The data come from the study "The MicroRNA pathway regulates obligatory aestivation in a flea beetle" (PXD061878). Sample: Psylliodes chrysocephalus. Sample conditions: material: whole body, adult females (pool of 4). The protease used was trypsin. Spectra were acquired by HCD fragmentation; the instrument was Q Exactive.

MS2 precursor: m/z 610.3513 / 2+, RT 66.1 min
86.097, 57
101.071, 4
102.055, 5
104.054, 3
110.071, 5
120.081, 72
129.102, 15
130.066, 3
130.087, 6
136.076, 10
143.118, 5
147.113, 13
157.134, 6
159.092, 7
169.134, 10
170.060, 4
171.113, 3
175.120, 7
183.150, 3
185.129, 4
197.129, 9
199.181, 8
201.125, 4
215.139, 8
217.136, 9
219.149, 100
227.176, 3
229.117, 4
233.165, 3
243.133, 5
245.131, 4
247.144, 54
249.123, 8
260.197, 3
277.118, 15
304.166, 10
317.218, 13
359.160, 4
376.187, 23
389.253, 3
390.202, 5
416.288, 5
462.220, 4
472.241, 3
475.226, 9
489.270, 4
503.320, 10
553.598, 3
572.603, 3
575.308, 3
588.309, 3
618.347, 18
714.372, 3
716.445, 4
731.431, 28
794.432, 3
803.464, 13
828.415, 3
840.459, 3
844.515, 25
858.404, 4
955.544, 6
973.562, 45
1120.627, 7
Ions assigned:
147.113 y1 +K
260.197 y2 +I
317.218 y3 +G
416.288 y4 +V
503.320 y5 +S
618.347 y6 +N[Deamidated]
731.431 y7 +L
844.515 y8 +I
973.562 y9 +E
1120.627 y10 +F
247.144 b2 +VF
376.187 b3 +E
489.270 b4 +I
129.102 y1-H2O
130.087 y1-NH3
955.544 y9-H2O
219.149 a2
143.118 internal-GI-CO
171.113 internal-GI
199.181 internal-IL-CO
201.125 internal-LN[Deamidated]-CO
215.139 internal-EI-CO
227.176 internal-IL
229.117 internal-LN[Deamidated]
243.133 internal-EI
249.123 internal-FE-CO
277.118 internal-FE
390.202 internal-FEI
86.097 L/I immonium
102.055 E immonium
120.081 F immonium
Candidates, best first:
1) VFEILN[Deamidated]SVGIK [0.99]
Modified residues: deamidation on N6
Formula: C57H94N12O17
Monoisotopic mass: 1218.6860 Da
Precursor mass error: +1.7 ppm
Bond coverage: 10 of 10
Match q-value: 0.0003
Protein: PurE domain-containing protein (PSYICH_LOCUS7516, A0A9P0GA29)
Protein positions: 70-80
Species: Psylliodes chrysocephalus
Measured neutral mass: 1218.688 Da
Order taken from the database: none